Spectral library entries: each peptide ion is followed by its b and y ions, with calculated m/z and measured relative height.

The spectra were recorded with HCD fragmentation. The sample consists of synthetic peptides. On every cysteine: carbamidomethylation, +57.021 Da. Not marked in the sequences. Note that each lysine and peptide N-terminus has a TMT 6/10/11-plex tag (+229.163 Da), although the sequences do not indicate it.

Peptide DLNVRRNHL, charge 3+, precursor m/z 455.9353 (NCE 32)
132.102 , 173 y1
269.161 , 259 y2
345.197 , 741 b1
348.207 , 25 y5++
383.204 , 74 y3
397.741 , 74 y6++
414.250 , 62 b5++
454.762 , 321 y7++
458.281 , 173 b2
492.301 , 173 b6++
511.304 , 1000 y8++
539.305 , 99 y4
549.323 , 333 b7++
572.324 , 210 b3
617.852 , 74 b8++
671.393 , 37 b4

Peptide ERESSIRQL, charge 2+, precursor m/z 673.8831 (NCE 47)
132.102 , 259 y1
260.160 , 111 y2
359.213 , 593 b1
366.198 , 185 b4++
409.714 , 500 b5++
416.262 , 370 y3
466.256 , 222 b6++
515.314 , 333 b2
529.346 , 222 y4
544.307 , 1000 b7++
608.336 , 315 b8++
616.378 , 370 y5
703.410 , 519 y6
818.421 , 352 b5
832.452 , 278 y7
931.505 , 667 b6

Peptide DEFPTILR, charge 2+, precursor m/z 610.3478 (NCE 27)
175.119 , 1000 y1
288.203 , 60 y2
345.197 , 410 b1
474.240 , 490 b2
599.388 , 190 y5
621.308 , 380 b3
746.456 , 370 y6
819.409 , 320 b5
875.499 , 240 y7
932.493 , 420 b6
1045.577 , 330 b7

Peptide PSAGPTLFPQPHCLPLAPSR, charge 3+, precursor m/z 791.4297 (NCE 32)
175.119 , 100 y1
359.204 , 300 y3
485.292 , 100 b3
525.779 , 200 y9++
542.314 , 200 b4
574.306 , 1000 y10++
640.378 , 500 y6
686.861 , 500 y12++
730.398 , 200 b12++
740.414 , 400 b6
760.396 , 200 y13++
810.414 , 100 b13++
853.498 , 900 b7
866.956 , 200 b14++
913.492 , 500 y8
1000.567 , 900 b8
1050.551 , 200 y9
1147.604 , 700 y10
1225.678 , 300 b10
1372.715 , 300 y12

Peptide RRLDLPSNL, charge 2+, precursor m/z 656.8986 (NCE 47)
132.102 , 34 y1
246.145 , 51 y2
333.177 , 34 y3
385.745 , 1000 b4++
430.230 , 119 y4
442.287 , 34 b5++
490.814 , 34 b6++
534.330 , 34 b7++
542.372 , 34 b2
591.351 , 17 b8++
655.456 , 68 b3
770.483 , 51 b4

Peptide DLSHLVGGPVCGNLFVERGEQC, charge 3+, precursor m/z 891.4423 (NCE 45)
179.048 , 70 y1
307.107 , 20 y2
341.690 , 570 b4++
345.197 , 380 b1
398.232 , 140 b5++
447.766 , 20 b6++
458.281 , 320 b2
476.277 , 30 b7++
504.787 , 40 b8++
545.313 , 1000 b3
649.272 , 40 y5
682.372 , 420 b4
778.315 , 20 y6
795.456 , 80 b5
877.383 , 30 y7
894.525 , 20 b6
1008.568 , 10 b8
1024.452 , 40 y8
1308.600 , 20 y11
1468.631 , 20 y12

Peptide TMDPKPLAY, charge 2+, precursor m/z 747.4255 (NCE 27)
331.218 , 60 b1
462.258 , 40 b2
463.255 , 50 y4
516.302 , 180 b5++
516.800 , 100 y7++
564.828 , 20 b6++
577.285 , 1000 b3
621.370 , 180 b7++
656.889 , 290 b8++
820.513 , 10 y5
917.566 , 660 y6
1031.596 , 40 b5
1032.593 , 50 y7
1163.633 , 20 y8